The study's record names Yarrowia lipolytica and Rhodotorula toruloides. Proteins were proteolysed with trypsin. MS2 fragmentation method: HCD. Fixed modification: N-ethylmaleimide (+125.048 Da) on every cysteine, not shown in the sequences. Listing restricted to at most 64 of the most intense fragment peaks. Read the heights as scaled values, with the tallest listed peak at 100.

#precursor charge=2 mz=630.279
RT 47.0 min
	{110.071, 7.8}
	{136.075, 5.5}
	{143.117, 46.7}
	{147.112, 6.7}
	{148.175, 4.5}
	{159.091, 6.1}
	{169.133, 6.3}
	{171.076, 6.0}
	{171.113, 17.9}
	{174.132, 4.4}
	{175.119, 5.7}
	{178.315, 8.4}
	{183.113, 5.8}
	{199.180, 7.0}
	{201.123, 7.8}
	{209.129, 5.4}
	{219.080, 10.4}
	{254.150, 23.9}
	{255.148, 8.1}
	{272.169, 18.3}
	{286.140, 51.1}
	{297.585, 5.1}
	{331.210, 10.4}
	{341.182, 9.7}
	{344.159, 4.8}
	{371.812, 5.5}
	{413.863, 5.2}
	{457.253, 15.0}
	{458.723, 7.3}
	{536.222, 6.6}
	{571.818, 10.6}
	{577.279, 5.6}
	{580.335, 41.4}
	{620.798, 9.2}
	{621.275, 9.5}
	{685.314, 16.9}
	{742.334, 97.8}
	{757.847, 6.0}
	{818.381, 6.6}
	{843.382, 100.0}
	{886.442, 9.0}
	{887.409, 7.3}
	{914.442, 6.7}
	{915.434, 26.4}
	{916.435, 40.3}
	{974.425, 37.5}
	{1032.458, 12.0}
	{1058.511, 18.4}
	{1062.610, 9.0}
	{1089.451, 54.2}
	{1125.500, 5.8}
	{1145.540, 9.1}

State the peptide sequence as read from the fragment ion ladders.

Precursor m/z 630.279, charge 2+, neutral mass 1258.543 Da.

The y ions, taken from the C-terminus, build up from water plus a proton (19.018):
y1 175.119: +156.101 = R
y2 272.169: +97.050 = P
y4 457.253: +185.084 = possibly A + N, or G + Q (order not shown)
y5 685.314: +228.061 = C(+125.05)
y6 742.334: +57.020 = G
y7 843.382: +101.048 = T
y8 974.425: +131.043 = M
y9 1089.451: +115.026 = D
MH+ minus the last y ion: 170.10 = possibly A + V, or G + L/I (order not shown)

Stepping through the b ions from the N-terminus, beginning from a proton (1.007):
b2 171.113: +170.106 = possibly A + V, or G + L/I (order not shown)
b3 286.140: +115.027 = D

Sequence with mass gaps: <gap 170.106>DMTGC<gap 185.084>PR.

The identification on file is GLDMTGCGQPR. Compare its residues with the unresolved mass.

Gap 170.106 -> GL (170.106)
Gap 185.084 -> GQ (185.080)
The peptide's calculated mass is 1258.543 Da.

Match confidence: 99%
Matched peaks: y1 = 175.12, y2 = 272.17, y4 = 457.25, y5 = 685.31, y6 = 742.33, y7 = 843.38, y8 = 974.43, y9 = 1089.45, b2 = 171.11, b3 = 286.14, y2-NH3 = 255.15, y9-H2O++ = 536.22, a2 = 143.12, precursor-H2O++ = 621.28